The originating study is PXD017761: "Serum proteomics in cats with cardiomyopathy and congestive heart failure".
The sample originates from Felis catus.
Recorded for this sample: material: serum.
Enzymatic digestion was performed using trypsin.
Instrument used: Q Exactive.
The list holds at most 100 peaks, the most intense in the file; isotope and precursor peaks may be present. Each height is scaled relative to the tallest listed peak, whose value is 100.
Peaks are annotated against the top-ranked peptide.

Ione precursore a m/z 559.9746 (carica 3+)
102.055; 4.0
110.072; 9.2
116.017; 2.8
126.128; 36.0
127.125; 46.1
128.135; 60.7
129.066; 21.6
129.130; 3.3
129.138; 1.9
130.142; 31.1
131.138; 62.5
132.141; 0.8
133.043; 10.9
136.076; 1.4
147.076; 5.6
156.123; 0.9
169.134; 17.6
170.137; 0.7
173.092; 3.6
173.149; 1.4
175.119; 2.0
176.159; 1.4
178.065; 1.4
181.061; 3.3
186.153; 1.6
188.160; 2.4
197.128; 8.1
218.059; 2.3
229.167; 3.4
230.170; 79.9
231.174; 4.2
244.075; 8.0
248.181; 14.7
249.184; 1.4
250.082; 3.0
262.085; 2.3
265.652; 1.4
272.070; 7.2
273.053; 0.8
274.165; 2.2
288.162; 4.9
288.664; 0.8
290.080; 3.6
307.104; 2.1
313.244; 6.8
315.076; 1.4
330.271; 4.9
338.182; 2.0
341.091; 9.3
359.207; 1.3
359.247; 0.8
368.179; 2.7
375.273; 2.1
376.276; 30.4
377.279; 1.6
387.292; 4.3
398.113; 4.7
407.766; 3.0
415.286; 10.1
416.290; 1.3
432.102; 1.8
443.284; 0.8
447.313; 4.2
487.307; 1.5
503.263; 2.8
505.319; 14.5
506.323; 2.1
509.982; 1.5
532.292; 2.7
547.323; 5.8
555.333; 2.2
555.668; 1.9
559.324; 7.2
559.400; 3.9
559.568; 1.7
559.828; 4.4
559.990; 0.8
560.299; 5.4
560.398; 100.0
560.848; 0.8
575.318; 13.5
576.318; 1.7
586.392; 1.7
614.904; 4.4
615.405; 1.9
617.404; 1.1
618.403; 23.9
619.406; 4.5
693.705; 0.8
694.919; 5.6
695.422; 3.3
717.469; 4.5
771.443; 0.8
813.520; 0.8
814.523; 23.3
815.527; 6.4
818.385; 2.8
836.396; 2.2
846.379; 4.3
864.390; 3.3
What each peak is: cleaved tag = 230.170 | tag reporter = 131.138 | tag reporter = 128.135 | tag reporter = 127.125 | tag reporter = 126.128 | tag reporter = 130.142 | y(1) = 376.276 | y(3) = 618.403 | y(5) = 814.523 | y(2) = 505.319 | internal-C[Carbamidomethyl]GK[TMT6plex] = 575.318 | Imm-C(cam) = 133.043 | b(2)-H2O = 272.070 | y(5) M+1 = 815.527 | y(8) 2+ = 694.919 | y(4) = 717.469 | y(3) M+1 = 619.406 | y(7) 2+ = 614.904 | b(5)-H2O = 846.379 | cleaved tag M+1 = 231.174 | a(1) = 102.055 | b(2) = 290.080 | tag reporter = 129.130 | y(8) 2+ M+1 = 695.422 | b(5) = 864.390 | y(5) 2+ = 407.766 | a(2) = 262.085 | a(5) = 836.396 | y(2) M+1 = 506.323 | tag reporter = 129.138 | y(7) 2+ M+1 = 615.405 | b(3)-H2O = 432.102 | internal-C[Carbamidomethyl]GK[TMT6plex] M+1 = 576.318 | y(6) 2+ = 586.392 | y(1) M+1 = 377.279 | y(2)-H2O = 487.307 | y(1)-NH3 = 359.247 | tag reporter M+1 = 132.141
Top hit: EC[Carbamidomethyl]C[Carbamidomethyl]GK[TMT6plex]PVLEK[TMT6plex]
Confidence in the match: 0.99
Precursor mass error: +1.4 ppm | Cleavages seen: 8 of 9 | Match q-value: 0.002 | Protein: Albumin (ALB, P49064) | Location: 301-310 | Protein's organism: Felis catus